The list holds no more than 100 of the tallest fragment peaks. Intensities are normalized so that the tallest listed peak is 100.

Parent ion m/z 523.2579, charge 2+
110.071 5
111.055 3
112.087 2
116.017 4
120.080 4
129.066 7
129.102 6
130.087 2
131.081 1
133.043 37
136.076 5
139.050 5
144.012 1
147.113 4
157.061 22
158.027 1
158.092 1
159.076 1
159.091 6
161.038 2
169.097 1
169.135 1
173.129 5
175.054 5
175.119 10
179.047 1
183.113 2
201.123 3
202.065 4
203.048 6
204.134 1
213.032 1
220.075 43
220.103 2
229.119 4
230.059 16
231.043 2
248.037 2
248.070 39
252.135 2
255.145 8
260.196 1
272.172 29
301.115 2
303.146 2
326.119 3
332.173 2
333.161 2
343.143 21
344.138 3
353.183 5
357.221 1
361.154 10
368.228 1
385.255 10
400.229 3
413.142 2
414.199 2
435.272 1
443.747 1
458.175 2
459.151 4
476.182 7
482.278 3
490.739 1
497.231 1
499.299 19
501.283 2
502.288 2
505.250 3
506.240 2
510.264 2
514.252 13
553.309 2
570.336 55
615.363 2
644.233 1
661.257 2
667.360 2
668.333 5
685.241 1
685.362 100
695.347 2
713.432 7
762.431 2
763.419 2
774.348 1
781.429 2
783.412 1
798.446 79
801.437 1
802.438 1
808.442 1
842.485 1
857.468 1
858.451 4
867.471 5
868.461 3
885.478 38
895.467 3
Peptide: C(cam)SLDANLPR (confident, 99%)
Mods: carbamidomethylation on C1 | Formula: C42H72N14O15S | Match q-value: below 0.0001 | Neutral mass: 1044.501 Da
Peak assignments:
- 175.119: y(1) +R
- 272.172: y(2) +P
- 385.255: y(3) +L
- 499.299: y(4) +N
- 570.336: y(5) +A
- 685.362: y(6) +D
- 798.446: y(7) +L
- 885.478: y(8) +S
- 248.070: b(2) +C(cam)S
- 361.154: b(3) +L
- 476.182: b(4) +D
- 661.257: b(6) +AN
- 774.348: b(7) +L
- 158.092: y(1)-NH3
- 255.145: y(2)-NH3
- 368.228: y(3)-NH3
- 553.309: y(5)-NH3
- 668.333: y(6)-NH3
- 867.471: y(8)-H2O
- 230.059: b(2)-H2O
- 343.143: b(3)-H2O
- 458.175: b(4)-H2O
- 644.233: b(6)-NH3
- 133.043: a(1)
- 220.075: a(2)
- 333.161: a(3)
- 514.252: precursor-H2O(2+)
- 173.129: internal-SL-CO
- 183.113: internal-SL-H2O
- 201.123: internal-SL
- 229.119: internal-LD
- 301.115: internal-DAN
- 414.199: internal-LDAN
- 112.087: immonium R-NH3

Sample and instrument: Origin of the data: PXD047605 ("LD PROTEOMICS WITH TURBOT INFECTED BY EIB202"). Species: Scophthalmus maximus. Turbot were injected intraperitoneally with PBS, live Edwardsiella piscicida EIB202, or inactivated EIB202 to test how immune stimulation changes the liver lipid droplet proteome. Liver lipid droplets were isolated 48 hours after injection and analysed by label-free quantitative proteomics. Recorded for this sample: material: liver lipid droplets; time: 48 hours post-injection; treatment: PBS injection (control). Protease for the digest: trypsin. Acquisition details: instrument Q Exactive HF, fragmentation HCD.